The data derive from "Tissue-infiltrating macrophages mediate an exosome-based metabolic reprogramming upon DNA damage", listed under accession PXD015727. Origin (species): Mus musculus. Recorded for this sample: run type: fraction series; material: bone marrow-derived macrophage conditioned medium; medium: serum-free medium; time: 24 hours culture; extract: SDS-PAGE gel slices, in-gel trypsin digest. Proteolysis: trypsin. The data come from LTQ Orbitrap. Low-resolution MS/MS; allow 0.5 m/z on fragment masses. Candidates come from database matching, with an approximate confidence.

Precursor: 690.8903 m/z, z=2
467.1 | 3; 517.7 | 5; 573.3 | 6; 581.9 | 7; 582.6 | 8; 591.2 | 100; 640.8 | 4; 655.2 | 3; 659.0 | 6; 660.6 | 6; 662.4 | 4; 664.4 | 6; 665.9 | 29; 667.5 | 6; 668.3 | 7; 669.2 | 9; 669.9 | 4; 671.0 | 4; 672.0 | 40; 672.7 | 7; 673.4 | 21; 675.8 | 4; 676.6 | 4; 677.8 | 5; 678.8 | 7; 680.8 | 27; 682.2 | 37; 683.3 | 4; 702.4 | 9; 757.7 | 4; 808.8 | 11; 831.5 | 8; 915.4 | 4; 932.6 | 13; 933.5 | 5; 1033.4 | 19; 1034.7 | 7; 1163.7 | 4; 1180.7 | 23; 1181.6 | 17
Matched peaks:
y10++ 591.2
precursor-H2O++ 682.2
y6 702.4
y7 831.5
y8-NH3 915.4
y8 932.6
y8 isotope 933.5
y9 1033.4
y10-NH3 1163.7
y10 1180.7
y10 isotope 1181.6
Likeliest peptide: TVFTTENSILKK
Match probability: 99%
Runners-up: nothing close
Formula: C62H105N15O20
Calculated monoisotopic mass: 1379.7660 Da
Bond coverage: 5 of 11
Protein: CTP synthase 2 (Ctps2, P70303)
Protein's organism: Mus musculus
Precursor neutral mass: 1379.766 Da
Residues the ladder does not order: T1-V2, N7-K12